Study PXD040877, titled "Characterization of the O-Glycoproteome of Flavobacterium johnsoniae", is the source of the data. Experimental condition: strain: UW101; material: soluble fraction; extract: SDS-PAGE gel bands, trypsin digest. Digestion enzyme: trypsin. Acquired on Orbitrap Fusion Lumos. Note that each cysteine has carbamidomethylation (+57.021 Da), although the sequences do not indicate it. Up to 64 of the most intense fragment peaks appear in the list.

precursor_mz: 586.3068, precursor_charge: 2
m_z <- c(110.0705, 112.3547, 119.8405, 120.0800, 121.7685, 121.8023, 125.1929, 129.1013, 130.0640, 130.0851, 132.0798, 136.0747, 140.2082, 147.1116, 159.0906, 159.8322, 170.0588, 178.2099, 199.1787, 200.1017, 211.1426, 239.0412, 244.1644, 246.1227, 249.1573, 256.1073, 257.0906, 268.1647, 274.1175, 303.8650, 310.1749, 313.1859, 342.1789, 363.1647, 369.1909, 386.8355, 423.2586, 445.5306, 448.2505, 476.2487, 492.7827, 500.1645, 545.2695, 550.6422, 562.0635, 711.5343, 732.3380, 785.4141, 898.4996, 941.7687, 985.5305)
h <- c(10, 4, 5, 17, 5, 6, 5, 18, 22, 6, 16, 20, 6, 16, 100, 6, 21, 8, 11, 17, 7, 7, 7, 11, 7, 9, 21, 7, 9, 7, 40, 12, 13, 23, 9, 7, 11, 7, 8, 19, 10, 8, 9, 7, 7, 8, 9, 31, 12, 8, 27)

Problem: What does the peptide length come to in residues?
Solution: 9 residues.

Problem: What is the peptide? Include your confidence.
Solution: WSLAQYIYK
Probability: 99%

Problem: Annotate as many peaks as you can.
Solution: 129.10 is y1-H2O | 130.09 is y1-NH3 | 136.07 is imm Y | 147.11 is y1 | 159.09 is imm W | 200.10 is internal AQ | 246.12 is a2 | 256.11 is b2-H2O | 274.12 is b2 | 310.17 is y2 | 313.19 is internal LAQ | 363.16 is internal AQY | 369.19 is b3-H2O | 423.26 is y3 | 476.25 is internal LAQY | 732.34 is b6-NH3 | 785.41 is y6 | 898.50 is y7 | 985.53 is y8

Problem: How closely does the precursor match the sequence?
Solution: Compared with the calculated m/z (586.3109), the error amounts to -7.1 ppm.

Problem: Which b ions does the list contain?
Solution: b2.

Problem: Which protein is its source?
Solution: Metallophosphoesterase (Fjoh_1623, A5FJG5), residues 357 to 365.

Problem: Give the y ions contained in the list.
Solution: y1, y2, y3, y6, y7 and y8.